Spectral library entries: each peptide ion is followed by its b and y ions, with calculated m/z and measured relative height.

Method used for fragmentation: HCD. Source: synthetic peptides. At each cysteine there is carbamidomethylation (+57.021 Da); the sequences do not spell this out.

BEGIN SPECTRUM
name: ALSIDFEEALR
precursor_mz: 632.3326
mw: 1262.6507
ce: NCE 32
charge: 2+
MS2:
175.119/0.08 "y1+"
185.128/0.36 "b2+"
272.160/0.20 "b3+"
288.203/0.03 "y2+"
359.240/0.08 "y3+"
488.283/0.13 "y4+"
500.271/0.01 "b5+"
617.325/0.20 "y5+"
764.394/0.43 "y6+"
879.421/1.00 "y7+"
992.505/0.26 "y8+"
1079.537/0.83 "y9+"
1089.546/0.02 "b10+"
END SPECTRUM

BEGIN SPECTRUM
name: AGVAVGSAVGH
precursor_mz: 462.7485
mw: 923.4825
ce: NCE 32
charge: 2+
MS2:
129.066/0.06 "b2+"
156.077/0.46 "y1+"
213.098/0.74 "y2+"
228.134/0.74 "b3+"
299.171/0.57 "b4+"
312.167/0.23 "y3+"
313.666/0.02 "y7++"
383.204/0.11 "y4+"
398.240/0.06 "b5+"
470.236/0.11 "y5+"
527.257/1.00 "y6+"
542.293/0.02 "b7+"
626.326/0.49 "y7+"
697.363/0.50 "y8+"
796.431/0.02 "y9+"
853.453/0.02 "y10+"
END SPECTRUM

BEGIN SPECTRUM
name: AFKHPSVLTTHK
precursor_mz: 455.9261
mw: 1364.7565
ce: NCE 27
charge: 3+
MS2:
147.113/0.23 "y1+"
219.113/0.17 "b2+"
242.637/0.04 "b4++"
243.637/0.03 "y4++"
284.172/0.18 "y2+"
300.179/0.11 "y5++"
334.679/0.36 "b6++"
347.208/0.07 "b3+"
349.713/0.03 "y6++"
384.214/0.13 "b7++"
385.219/0.13 "y3+"
393.229/0.02 "y7++"
440.756/0.09 "b8++"
441.756/1.00 "y8++"
484.267/0.27 "b4+"
486.267/0.48 "y4+"
491.279/0.02 "b9++"
510.285/0.39 "y9++"
541.803/0.02 "b10++"
574.333/0.37 "y10++"
599.351/0.55 "y5+"
610.333/0.08 "b11++"
647.867/0.25 "y11++"
698.420/0.30 "y6+"
767.420/0.14 "b7+"
785.452/0.19 "y7+"
880.504/0.02 "b8+"
882.504/0.35 "y8+"
1019.563/0.03 "y9+"
1082.599/0.02 "b10+"
END SPECTRUM

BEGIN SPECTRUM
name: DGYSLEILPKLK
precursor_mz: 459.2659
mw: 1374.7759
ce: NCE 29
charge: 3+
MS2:
147.113/0.23 "y1+"
173.056/0.16 "b2+"
243.176/0.11 "y4++"
260.197/0.14 "y2+"
299.718/0.05 "y5++"
336.119/0.03 "b3+"
388.292/0.04 "y3+"
420.781/0.10 "y7++"
423.151/0.04 "b4+"
477.323/0.15 "y8++"
485.345/1.00 "y4+"
520.839/0.39 "y9++"
598.429/0.33 "y5+"
602.371/0.11 "y10++"
630.882/0.14 "y11++"
665.278/0.15 "b6+"
711.513/0.27 "y6+"
778.362/0.06 "b7+"
840.555/0.29 "y7+"
953.639/0.04 "y8+"
END SPECTRUM

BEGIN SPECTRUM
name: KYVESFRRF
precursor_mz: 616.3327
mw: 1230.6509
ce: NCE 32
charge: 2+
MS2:
166.086/0.20 "y1+"
292.166/0.22 "b2+"
322.187/0.17 "y2+"
356.698/0.24 "y5++"
391.234/0.27 "b3+"
470.754/0.36 "y7++"
520.277/0.25 "b4+"
533.793/1.00 "b8++"
552.285/0.63 "y8++"
712.389/0.47 "y5+"
841.432/0.31 "y6+"
910.478/0.41 "b7+"
940.500/0.36 "y7+"
1103.563/0.24 "y8+"
END SPECTRUM

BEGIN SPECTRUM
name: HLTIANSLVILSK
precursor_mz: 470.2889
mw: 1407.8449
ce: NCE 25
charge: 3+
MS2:
147.113/0.08 "y1+"
234.145/0.21 "y2+"
251.150/0.10 "b2+"
268.663/0.03 "b5++"
280.194/0.04 "y5++"
325.685/0.04 "b6++"
336.736/0.03 "y6++"
347.229/0.24 "y3+"
352.198/0.07 "b3+"
369.201/0.22 "b7++"
460.313/0.39 "y4+"
465.282/0.24 "b4+"
536.319/0.28 "b5+"
559.381/1.00 "y5+"
650.362/0.19 "b6+"
672.465/0.19 "y6+"
737.394/0.31 "b7+"
759.497/0.15 "y7+"
850.478/0.11 "b8+"
873.540/0.04 "y8+"
949.547/0.05 "b9+"
END SPECTRUM

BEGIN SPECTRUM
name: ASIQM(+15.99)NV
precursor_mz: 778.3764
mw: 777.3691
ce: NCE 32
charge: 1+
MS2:
159.076/0.07 "b2+"
232.129/0.36 "y2+"
272.160/0.16 "b3+"
379.165/1.00 "y3+"
400.219/0.46 "b4+"
507.223/0.35 "y4+"
547.254/0.37 "b5+"
620.307/0.07 "y5+"
661.297/0.06 "b6+"
END SPECTRUM

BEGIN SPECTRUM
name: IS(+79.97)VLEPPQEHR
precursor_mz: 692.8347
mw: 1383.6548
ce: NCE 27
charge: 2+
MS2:
175.119/0.02 "y1+"
281.090/0.02 "b2+"
312.178/0.03 "y2+"
380.158/0.02 "b3+"
382.196/0.23 "y6++"
441.220/0.01 "y3+"
493.242/0.02 "b4+"
503.259/0.01 "y8++"
552.793/0.01 "y9++"
622.285/0.02 "b5+"
636.293/0.01 "y10++"
666.332/0.06 "y5+"
763.385/1.00 "y6+"
892.427/0.18 "y7+"
1005.511/0.11 "y8+"
1104.580/0.02 "y9+"
END SPECTRUM

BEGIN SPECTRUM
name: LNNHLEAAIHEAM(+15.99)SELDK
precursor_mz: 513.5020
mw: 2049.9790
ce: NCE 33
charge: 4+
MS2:
147.113/0.99 "y1+"
228.134/0.32 "b2+"
262.140/1.00 "y2+"
361.185/0.04 "b6++"
375.224/0.69 "y3+"
414.879/0.05 "b11+++"
479.236/0.47 "b4+"
504.266/0.21 "y4+"
538.240/0.97 "y9++"
570.610/0.58 "y15+++"
591.298/0.46 "y5+"
594.782/0.19 "y10++"
608.625/0.35 "y16+++"
621.815/0.12 "b11++"
630.300/0.27 "y11++"
635.632/0.50 "b17+++"
646.639/0.80 "y17+++"
657.333/0.20 "b12++"
665.819/0.48 "y12++"
730.340/0.46 "y13++"
730.851/0.45 "b13++"
738.334/0.31 "y6+"
786.882/0.53 "y14++"
792.400/0.14 "b7+"
809.371/0.60 "y7+"
855.412/0.23 "y15++"
863.437/0.46 "b8+"
938.414/0.82 "y8+"
976.521/0.07 "b9+"
1075.472/0.35 "y9+"
1188.557/0.05 "y10+"
END SPECTRUM